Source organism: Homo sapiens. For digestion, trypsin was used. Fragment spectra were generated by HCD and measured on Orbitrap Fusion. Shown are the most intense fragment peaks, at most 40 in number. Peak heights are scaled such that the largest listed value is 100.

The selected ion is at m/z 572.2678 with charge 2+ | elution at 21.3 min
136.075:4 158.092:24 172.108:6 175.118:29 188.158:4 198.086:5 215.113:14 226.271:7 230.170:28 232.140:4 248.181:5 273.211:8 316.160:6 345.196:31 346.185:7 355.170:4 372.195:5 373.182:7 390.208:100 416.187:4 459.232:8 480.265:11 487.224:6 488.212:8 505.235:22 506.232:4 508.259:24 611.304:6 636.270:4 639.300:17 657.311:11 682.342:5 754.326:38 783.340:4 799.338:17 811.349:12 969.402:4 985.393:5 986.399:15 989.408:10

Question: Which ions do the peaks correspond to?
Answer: [(175.118, "y1"), (232.140, "y2"), (390.208, "y4"), (505.235, "y5"), (636.270, "y6"), (799.338, "y7"), (345.196, "b1"), (508.259, "b2"), (639.300, "b3"), (754.326, "b4"), (811.349, "b5"), (158.092, "y1-NH3"), (215.113, "y2-NH3"), (316.160, "y3-NH3"), (372.195, "y4-H2O"), (373.182, "y4-NH3"), (487.224, "y5-H2O"), (488.212, "y5-NH3"), (480.265, "a2"), (611.304, "a3"), (136.075, "Y immonium"), (230.170, "intact tag")]

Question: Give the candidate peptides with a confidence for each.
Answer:
1. (tmt)-DYMN(deam)GTGR | 99%

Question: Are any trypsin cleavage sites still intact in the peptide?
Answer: The peptide contains none.

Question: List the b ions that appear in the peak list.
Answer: b1, b2, b3, b4 and b5.

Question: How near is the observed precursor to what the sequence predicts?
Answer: From the calculated m/z, 572.2687, an error of -1.6 ppm follows.

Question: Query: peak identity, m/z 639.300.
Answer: Ion b3 is the peak at m/z 639.300: the first 3 residues (DYM), charge 1+.